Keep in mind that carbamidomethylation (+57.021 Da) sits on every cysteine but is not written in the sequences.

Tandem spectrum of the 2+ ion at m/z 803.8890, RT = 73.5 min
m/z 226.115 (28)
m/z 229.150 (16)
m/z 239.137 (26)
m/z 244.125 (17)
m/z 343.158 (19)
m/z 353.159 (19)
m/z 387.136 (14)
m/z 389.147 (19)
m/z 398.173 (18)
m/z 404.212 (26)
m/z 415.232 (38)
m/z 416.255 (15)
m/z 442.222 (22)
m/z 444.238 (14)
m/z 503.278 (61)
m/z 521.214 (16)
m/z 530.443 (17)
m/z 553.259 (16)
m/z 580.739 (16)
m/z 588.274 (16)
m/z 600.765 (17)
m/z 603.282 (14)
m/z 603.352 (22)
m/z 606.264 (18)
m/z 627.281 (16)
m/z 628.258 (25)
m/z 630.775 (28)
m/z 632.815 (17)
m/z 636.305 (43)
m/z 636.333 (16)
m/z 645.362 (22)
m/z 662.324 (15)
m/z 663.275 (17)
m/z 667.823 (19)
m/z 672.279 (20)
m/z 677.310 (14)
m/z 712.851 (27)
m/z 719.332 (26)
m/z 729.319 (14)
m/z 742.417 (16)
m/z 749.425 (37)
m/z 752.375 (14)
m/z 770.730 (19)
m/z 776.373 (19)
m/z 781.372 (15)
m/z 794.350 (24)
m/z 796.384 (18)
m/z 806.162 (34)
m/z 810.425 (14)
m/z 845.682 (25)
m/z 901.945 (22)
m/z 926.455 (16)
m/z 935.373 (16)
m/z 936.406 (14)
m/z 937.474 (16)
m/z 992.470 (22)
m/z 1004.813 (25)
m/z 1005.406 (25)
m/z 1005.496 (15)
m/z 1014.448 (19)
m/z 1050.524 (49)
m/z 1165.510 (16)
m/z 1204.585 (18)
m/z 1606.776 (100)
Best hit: AVDGVDDWFVNELK (0.90)
Mods: none | Molecular formula: C73H107N17O24 | Theoretical neutral mass: 1605.7675 Da | Cleavages seen: 7 of 13 | Order taken from the database: A1-G4, N11-K14
Identified fragments:
* 343.16 = b4
* 442.22 = b5
* 503.28 = y4
* 632.82 = y10^2+
* 672.28 = b7
* 749.43 = y6
* 1005.41 = b9
* 1050.52 = y8

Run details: The protease here was trypsin.